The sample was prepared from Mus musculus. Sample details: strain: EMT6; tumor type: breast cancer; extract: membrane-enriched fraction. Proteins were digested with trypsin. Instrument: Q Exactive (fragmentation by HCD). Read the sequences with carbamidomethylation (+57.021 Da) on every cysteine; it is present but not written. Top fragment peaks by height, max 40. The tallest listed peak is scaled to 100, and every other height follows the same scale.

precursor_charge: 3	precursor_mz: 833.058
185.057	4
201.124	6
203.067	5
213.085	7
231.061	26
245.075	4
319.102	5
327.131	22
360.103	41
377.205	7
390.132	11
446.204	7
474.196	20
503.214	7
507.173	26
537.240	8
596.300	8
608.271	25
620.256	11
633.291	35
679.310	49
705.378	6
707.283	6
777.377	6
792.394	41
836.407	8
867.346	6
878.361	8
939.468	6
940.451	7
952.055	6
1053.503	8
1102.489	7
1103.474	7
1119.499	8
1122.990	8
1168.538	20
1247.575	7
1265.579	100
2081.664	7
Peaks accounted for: y3 +TEK at 377.21, y4 +C at 537.24, y5 +A at 608.27, y6 +A at 679.31, y7 +I at 792.39, y8 +F at 939.47, y9 +N at 1053.50, y10 +D at 1168.54, y11 +P at 1265.58, y11 2+ at 633.29, b2 +DD at 231.06, b3 +E at 360.10, b4 +F at 507.17, b5 +L at 620.26, b6 +S at 707.28, b8 +NG at 878.36, b10 +QL at 1119.50, y11-H2O at 1247.58, b10-NH3 at 1102.49, a2 at 203.07, int LS at 201.12, int DE at 245.08, int PDN at 327.13, int PDNF at 474.20
Candidate sequences: {"DDEFLSNGQLLPDNFIAACTEK": 0.99}
Elemental formula: C108H165N27O39S
Theoretical neutral mass: 2496.1479 Da
Matched intensity: 82%
Backbone bonds with an ion: 16 of 21
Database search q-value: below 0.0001
Species: Mus musculus
Observed mass: 2496.152 Da